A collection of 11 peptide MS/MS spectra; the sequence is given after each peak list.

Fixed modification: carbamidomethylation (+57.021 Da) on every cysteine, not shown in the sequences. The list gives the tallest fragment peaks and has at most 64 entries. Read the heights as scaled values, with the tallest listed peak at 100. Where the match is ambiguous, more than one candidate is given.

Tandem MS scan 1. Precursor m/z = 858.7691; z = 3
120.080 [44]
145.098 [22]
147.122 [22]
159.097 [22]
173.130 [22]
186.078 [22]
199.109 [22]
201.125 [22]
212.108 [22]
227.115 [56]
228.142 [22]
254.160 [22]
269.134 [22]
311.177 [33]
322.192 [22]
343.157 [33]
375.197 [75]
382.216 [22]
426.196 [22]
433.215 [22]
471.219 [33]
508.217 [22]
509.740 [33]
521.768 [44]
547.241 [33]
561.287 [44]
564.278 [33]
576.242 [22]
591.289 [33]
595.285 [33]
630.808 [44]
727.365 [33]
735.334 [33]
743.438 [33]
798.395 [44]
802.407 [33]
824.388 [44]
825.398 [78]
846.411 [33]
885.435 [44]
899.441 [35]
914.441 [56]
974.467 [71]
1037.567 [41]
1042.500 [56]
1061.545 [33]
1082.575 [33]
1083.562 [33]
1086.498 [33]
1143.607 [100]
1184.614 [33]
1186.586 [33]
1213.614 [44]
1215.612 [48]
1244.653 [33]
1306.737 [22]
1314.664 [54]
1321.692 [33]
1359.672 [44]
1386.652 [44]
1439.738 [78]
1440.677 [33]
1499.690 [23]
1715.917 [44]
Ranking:
1) TCGTRPGLAQFAVLQENVAWGNGK 90%
Matched peaks: 120.080 F immonium | 343.157 int ENV | 375.197 y4 | 471.219 int QENV | 521.768 b10 2+ | 561.287 y5 | 576.242 b5 | 595.285 b11 2+ | 630.808 b12 2+ | 825.398 b8-H2O | 914.441 b9 | 974.467 y9 | 1042.500 b10 | 1215.612 y11 | 1314.664 y12 | 1359.672 b13

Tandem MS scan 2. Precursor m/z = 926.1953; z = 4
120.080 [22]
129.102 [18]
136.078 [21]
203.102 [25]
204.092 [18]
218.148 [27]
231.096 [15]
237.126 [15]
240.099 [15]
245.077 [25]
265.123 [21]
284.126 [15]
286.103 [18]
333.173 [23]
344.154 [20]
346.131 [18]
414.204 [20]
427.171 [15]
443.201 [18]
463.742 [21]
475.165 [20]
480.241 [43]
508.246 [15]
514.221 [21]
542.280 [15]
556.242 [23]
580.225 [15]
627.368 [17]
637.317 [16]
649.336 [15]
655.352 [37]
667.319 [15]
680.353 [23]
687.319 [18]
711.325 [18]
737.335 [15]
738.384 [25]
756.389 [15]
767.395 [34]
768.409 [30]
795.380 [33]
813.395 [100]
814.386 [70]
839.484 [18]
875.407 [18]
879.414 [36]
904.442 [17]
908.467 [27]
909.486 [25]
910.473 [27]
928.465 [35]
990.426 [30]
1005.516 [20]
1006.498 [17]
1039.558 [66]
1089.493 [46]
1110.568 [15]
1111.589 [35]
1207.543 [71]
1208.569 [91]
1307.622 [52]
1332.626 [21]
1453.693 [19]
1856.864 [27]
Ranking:
1) EAAKGPMAGILAYTEDEVVSTDFVSDTHSSIFDAK 90%
Matched peaks: 120.080 F immonium | 129.102 y1-H2O | 136.078 Y immonium | 218.148 y2 | 333.173 y3 | 463.742 b10 2+ | 475.165 int TEDE | 480.241 y4 | 667.319 b7-H2O | 680.353 y6 | 767.395 y7 | 795.380 b9-H2O | 813.395 b9 | 904.442 y8 | 908.467 b10-H2O | 1005.516 y9 | 1006.498 y28 3+ | 1039.558 b11 | 1207.543 y11 | 1453.693 y13

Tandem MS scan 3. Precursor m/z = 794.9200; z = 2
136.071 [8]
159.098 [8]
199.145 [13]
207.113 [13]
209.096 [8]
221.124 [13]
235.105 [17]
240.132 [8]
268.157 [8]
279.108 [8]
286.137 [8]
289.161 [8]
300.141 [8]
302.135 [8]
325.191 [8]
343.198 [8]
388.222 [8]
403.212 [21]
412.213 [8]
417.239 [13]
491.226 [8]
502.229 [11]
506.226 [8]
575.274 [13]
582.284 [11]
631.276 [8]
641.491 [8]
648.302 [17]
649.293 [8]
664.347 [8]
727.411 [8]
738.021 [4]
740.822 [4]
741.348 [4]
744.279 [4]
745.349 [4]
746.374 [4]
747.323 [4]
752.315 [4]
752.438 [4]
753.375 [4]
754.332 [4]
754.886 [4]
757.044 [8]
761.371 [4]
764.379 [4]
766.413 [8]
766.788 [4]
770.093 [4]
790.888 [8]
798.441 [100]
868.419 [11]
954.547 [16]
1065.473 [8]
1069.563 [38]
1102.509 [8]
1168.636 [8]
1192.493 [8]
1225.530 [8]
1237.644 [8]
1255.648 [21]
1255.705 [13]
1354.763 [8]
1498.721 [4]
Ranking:
1) AYVSVDGVPQGVLER 99%
Matched peaks: 207.113 a2 | 235.105 b2 | 302.135 int SVD | 417.239 y3 | 798.441 y7 | 954.547 y9 | 1069.563 y10 | 1168.636 y11 | 1237.644 y12-H2O | 1255.648 y12

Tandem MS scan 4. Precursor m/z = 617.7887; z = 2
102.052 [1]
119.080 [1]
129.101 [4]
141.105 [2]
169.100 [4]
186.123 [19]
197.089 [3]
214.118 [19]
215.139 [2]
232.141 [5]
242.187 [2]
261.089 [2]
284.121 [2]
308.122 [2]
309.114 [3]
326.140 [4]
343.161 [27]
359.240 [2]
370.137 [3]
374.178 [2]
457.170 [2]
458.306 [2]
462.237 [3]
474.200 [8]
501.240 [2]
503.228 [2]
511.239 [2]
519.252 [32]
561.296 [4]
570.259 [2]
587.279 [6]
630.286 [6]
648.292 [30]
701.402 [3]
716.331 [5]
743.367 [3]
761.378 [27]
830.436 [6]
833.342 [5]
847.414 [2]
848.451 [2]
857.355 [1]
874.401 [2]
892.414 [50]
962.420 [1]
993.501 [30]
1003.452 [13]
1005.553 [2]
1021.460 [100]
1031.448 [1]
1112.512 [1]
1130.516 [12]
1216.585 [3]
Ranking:
1) NVEMLEGTEGR 99%
Matched peaks: 186.123 a2 | 197.089 b2-NH3 | 214.118 b2 | 232.141 y2 | 261.089 int EM | 326.140 b3-NH3 | 343.161 b3 | 457.170 b4-NH3 | 462.237 y4 | 474.200 b4 | 501.240 y5-H2O | 511.239 y9 2+ | 519.252 y5 | 570.259 b5-NH3 | 587.279 b5 | 630.286 y6-H2O | 648.292 y6 | 716.331 b6 | 743.367 y7-H2O | 761.378 y7 | 857.355 b8-NH3 | 874.401 b8 | 892.414 y8 | 1003.452 b9 | 1021.460 y9

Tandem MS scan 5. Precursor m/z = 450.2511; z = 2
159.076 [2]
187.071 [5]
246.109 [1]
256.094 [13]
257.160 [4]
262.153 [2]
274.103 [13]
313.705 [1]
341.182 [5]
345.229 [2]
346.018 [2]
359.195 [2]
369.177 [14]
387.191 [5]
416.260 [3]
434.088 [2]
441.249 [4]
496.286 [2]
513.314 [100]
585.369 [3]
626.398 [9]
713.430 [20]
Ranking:
1) DASLPALGR 99%
Matched peaks: 159.076 a2 | 187.071 b2 | 246.109 a3 | 256.094 b3-H2O | 257.160 y5 2+ | 274.103 b3 | 313.705 y6 2+ | 359.195 a4 | 369.177 b4-H2O | 387.191 b4 | 416.260 y4 | 441.249 precursor-H2O 2+ | 496.286 y5-NH3 | 513.314 y5 | 626.398 y6 | 713.430 y7

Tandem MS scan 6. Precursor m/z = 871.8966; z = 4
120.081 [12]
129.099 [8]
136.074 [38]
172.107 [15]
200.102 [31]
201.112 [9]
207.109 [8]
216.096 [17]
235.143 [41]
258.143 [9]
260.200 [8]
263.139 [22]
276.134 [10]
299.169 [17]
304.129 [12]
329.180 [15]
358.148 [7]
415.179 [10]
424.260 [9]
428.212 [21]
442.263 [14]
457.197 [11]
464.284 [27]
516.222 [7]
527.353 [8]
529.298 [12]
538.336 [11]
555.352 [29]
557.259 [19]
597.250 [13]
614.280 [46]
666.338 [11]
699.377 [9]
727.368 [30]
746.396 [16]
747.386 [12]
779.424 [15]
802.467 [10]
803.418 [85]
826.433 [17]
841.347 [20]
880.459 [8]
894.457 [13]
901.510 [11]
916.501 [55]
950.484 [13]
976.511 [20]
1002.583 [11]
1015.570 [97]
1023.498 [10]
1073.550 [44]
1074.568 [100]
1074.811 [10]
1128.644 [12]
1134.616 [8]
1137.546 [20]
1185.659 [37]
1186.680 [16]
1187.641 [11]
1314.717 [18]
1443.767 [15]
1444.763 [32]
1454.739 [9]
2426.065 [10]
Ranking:
1) VYSSFQSLM(ox)NECYDKYTSKNEDLSDFGLK 90%
Matched peaks: 120.081 F immonium | 136.074 Y immonium | 235.143 a2 | 260.200 y2 | 263.139 b2 | 329.180 int QSL | 464.284 y4 | 666.338 y6 | 727.368 y13 2+ | 779.424 y7 | 894.457 y8 | 1023.498 y9 | 1074.811 y27 3+ | 1137.546 y10 | 2426.065 y20

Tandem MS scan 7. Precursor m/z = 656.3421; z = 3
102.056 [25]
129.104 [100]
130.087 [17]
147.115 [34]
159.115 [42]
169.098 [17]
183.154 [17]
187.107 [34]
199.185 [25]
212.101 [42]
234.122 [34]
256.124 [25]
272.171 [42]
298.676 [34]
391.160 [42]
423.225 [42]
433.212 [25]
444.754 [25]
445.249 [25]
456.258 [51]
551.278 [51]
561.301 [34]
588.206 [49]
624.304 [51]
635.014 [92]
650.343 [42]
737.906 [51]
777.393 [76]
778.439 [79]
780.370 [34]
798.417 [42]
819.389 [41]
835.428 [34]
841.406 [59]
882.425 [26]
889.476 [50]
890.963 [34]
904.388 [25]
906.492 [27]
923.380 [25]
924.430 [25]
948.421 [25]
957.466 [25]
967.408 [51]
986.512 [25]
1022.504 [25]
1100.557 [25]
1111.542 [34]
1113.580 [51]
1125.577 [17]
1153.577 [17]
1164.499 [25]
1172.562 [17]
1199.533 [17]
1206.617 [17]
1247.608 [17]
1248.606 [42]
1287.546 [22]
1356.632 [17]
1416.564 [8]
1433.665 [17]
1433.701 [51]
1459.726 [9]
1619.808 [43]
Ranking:
1) SVVKM(ox)EEELQKVQFEK 99%
Matched peaks: 102.056 E immonium | 130.087 y1-NH3 | 147.115 y1 | 159.115 a2 | 169.098 b2-H2O | 187.107 b2 | 423.225 y3 | 444.754 y7-H2O 2+ | 445.249 y7-NH3 2+ | 551.278 y4 | 561.301 b5 | 650.343 y5 | 777.393 y12 2+ | 778.439 y6 | 819.389 b7 | 841.406 y13 2+ | 889.476 y7-NH3 | 890.963 y14 2+ | 906.492 y7 | 948.421 b8 | 1125.577 b10-CH4SO | 1172.562 b10-NH3

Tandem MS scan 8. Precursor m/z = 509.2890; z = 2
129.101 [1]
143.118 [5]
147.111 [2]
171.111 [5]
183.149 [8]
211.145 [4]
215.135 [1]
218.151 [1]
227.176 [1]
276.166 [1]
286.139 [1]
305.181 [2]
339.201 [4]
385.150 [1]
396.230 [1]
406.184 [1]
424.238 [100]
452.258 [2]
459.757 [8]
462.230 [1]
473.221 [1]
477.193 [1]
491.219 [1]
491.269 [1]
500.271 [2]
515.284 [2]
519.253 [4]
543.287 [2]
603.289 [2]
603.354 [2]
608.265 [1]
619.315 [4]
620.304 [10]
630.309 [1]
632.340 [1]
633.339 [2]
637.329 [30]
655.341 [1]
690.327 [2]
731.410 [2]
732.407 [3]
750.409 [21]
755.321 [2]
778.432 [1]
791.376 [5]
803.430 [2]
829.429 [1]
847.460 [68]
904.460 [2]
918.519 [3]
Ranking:
1) VAPIQGFSAK 99%
Matched peaks: 129.101 y1-H2O | 143.118 a2 | 147.111 y1 | 171.111 b2 | 183.149 int PI-CO | 211.145 int PI | 218.151 y2 | 305.181 y3 | 339.201 int PIQ | 424.238 y8 2+ | 452.258 y4 | 459.757 y9 2+ | 491.269 y5-H2O | 619.315 y6-H2O | 620.304 y6-NH3 | 637.329 y6 | 732.407 y7-H2O | 750.409 y7 | 847.460 y8 | 918.519 y9

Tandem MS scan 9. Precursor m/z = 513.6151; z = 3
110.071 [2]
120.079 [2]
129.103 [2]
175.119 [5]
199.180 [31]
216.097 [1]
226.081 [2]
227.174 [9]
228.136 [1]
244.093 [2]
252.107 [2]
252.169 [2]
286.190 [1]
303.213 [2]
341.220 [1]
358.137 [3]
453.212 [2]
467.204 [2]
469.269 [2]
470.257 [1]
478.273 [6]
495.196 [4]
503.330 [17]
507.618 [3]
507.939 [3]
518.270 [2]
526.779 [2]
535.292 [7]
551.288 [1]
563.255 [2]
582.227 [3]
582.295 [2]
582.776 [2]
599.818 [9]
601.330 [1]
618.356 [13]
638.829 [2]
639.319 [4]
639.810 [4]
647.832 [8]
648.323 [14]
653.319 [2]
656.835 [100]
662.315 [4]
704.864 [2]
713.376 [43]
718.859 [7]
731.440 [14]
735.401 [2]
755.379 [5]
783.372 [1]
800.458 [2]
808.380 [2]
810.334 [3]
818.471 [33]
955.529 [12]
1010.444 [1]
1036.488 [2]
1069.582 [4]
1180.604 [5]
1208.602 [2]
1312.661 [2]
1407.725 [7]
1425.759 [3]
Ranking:
1) LLNENHSLDSIKR 99%
Matched peaks: 110.071 H immonium | 175.119 y1 | 199.180 a2 | 216.097 int NE-CO | 226.081 int NE-H2O | 227.174 b2 | 228.136 int LN | 244.093 int NE | 252.107 int NH | 252.169 y4 2+ | 286.190 y2-NH3 | 303.213 y2 | 341.220 b3 | 358.137 int NEN | 453.212 int HSLD | 469.269 y8-H2O 2+ | 470.257 b4 | 478.273 y8 2+ | 495.196 int NENH | 503.330 y4 | 507.618 precursor-H2O 3+ | 507.939 precursor-NH3 3+ | 526.779 y9-NH3 2+ | 535.292 y9 2+ | 599.818 y10 2+ | 601.330 y5-NH3 | 618.356 y5 | 647.832 y11-H2O 2+ | 648.323 y11-NH3 2+ | 656.835 y11 2+ | 704.864 y12-NH3 2+ | 713.376 y12 2+ | 731.440 y6 | 800.458 y7-H2O | 808.380 b7 | 818.471 y7 | 955.529 y8 | 1036.488 b9 | 1069.582 y9 | 1180.604 y10-H2O | 1312.661 y11 | 1407.725 y12-H2O | 1425.759 y12

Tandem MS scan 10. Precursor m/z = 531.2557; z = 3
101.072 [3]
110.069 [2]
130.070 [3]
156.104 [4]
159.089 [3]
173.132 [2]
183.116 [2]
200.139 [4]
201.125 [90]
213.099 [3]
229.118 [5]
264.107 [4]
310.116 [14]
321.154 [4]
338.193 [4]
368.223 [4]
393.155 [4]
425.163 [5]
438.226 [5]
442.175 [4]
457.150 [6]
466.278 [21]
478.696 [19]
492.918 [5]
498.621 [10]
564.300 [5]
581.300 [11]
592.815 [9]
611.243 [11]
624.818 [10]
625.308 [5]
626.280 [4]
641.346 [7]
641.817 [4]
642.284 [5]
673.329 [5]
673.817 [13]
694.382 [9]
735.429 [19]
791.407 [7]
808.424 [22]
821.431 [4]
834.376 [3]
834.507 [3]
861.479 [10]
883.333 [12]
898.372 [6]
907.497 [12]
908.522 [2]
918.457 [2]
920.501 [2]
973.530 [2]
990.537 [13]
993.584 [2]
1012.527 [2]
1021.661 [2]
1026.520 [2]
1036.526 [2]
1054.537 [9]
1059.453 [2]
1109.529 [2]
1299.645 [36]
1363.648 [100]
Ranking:
1) DIDGHM(ox)VNLDKYR 99%
Matched peaks: 110.069 H immonium | 201.125 a2 | 229.118 b2 | 310.116 int DGH | 321.154 y2-NH3 | 457.150 int DGHM(ox) | 466.278 y3 | 581.300 y4 | 592.815 y10-CH4SO 2+ | 624.818 y10 2+ | 673.329 y11-H2O 2+ | 673.817 y11-NH3 2+ | 694.382 y5 | 791.407 y6-NH3 | 808.424 y6 | 834.376 b8-CH4SO | 898.372 b8 | 907.497 y7 | 990.537 y8-CH4SO | 1036.526 y8-H2O | 1054.537 y8 | 1299.645 y11-CH4SO | 1363.648 y11

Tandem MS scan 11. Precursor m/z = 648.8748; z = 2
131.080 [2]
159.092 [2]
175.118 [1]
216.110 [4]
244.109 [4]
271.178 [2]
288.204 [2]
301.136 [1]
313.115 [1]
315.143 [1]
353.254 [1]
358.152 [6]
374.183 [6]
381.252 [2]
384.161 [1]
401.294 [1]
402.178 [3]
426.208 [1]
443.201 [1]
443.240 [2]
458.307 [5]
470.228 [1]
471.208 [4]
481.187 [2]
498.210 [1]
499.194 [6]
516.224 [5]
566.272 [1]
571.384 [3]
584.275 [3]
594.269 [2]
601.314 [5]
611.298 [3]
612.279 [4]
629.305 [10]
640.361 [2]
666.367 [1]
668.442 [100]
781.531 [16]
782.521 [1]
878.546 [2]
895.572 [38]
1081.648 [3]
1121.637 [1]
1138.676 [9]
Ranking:
1) SAGWNIPIGLLR 99%
Matched peaks: 131.080 a2 | 159.092 W immonium | 175.118 y1 | 244.109 int GW | 271.178 y2-NH3 | 288.204 y2 | 315.143 int AGW | 358.152 int GWN | 374.183 a4 | 381.252 int IPIG | 384.161 b4-H2O | 401.294 y3 | 402.178 b4 | 458.307 y4 | 498.210 b5-H2O | 499.194 b5-NH3 | 516.224 b5 | 571.384 y5 | 601.314 a6 | 611.298 b6-H2O | 612.279 b6-NH3 | 629.305 b6 | 640.361 precursor-NH3 2+ | 668.442 y6 | 781.531 y7 | 878.546 y8-NH3 | 895.572 y8 | 1081.648 y9 | 1121.637 y10-NH3 | 1138.676 y10

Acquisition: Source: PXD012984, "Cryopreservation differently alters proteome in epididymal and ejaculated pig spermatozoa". Sample organism: Sus scrofa domesticus. Conditions of this sample: material: spermatozoa. The protein sample was treated with trypsin for digestion. Recorded on TripleTOF 5600.